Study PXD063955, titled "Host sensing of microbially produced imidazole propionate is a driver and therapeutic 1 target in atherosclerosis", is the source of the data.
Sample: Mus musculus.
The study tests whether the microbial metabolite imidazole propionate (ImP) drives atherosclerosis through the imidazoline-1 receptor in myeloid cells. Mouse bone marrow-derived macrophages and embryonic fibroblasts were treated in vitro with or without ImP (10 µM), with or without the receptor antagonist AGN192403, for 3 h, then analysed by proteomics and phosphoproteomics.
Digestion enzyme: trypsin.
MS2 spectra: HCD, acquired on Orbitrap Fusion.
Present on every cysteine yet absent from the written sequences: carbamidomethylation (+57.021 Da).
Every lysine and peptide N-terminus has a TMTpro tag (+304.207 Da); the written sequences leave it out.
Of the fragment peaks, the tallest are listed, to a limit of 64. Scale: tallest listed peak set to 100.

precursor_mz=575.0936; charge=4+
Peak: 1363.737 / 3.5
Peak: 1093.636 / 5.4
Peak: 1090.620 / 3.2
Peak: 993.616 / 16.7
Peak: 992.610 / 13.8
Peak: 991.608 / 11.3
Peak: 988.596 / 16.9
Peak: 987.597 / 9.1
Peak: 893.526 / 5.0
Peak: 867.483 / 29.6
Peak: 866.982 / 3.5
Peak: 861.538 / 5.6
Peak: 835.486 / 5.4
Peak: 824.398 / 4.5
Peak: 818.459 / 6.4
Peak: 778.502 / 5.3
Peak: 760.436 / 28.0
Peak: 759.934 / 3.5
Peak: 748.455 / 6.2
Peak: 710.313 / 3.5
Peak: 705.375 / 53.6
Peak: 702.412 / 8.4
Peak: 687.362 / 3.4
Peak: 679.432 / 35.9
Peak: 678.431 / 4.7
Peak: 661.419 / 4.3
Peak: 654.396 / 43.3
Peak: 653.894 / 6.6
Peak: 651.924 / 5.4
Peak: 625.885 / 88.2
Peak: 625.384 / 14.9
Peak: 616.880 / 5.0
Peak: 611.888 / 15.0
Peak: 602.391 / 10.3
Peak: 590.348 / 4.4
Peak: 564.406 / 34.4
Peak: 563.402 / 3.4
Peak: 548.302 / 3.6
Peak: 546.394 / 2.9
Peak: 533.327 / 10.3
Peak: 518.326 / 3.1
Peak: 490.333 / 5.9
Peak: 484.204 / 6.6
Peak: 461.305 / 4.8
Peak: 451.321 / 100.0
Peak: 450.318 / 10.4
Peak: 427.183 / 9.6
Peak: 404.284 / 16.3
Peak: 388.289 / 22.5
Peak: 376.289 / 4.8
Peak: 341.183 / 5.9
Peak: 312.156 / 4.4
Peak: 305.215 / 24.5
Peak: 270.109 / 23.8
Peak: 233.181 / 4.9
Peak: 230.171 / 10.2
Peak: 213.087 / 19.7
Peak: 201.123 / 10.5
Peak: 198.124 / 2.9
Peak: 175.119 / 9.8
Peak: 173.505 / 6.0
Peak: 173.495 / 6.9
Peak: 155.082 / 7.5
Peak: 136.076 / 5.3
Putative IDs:
1) VEGDLKGPDVDIK (prob. 99%)
Modifications: only the fixed ones | Elemental formula: C84[13C]21H176N18[15N]6O31 | Calculated mass: 2296.3460 Da | Precursor error: -0.3 ppm | Intensity explained: 67% | Cleavages seen: 12 of 12 | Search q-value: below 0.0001 | Protein match: AHNAK nucleoprotein (Ahnak, E9Q616) | Taxon: Mus musculus
Matched peaks:
mz,ion
451.321,y1
564.406,y2
679.432,y3
778.502,y4
893.526,y5
404.284,b1
533.327,b2
590.348,b3
705.375,b4
818.459,b5
625.885,b6++
654.396,b7++
760.436,b9++
867.483,b11++
546.394,y2-H2O
661.419,y3-H2O
687.362,b4-H2O
616.880,b6-H2O++
376.289,a1
155.082,internal-GP
213.087,internal-PD
270.109,internal-GPD
312.156,internal-PDV
427.183,internal-PDVD
490.333,internal-KG
702.412,internal-KGPD
305.215,tag ion